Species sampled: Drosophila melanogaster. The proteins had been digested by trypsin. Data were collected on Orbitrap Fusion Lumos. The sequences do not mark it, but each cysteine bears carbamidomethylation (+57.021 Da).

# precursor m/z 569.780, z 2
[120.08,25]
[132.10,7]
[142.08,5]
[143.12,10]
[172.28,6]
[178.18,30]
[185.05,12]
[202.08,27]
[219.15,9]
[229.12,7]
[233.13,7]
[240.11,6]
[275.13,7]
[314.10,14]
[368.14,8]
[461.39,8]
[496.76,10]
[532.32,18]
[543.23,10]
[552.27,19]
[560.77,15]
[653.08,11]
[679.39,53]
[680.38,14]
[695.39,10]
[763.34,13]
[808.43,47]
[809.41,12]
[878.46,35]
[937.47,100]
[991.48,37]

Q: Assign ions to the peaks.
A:
132.10 → y1 +I
532.32 → y4 +RPF
679.39 → y5 +F
808.43 → y6 +E
937.47 → y7 +E
202.08 → b2 +SN
185.05 → b2-17
314.10 → b3-17
560.77 → prec-18^2
120.08 → imm(F)

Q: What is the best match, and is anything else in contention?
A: SNEEFRPFI
Estimated confidence: 99%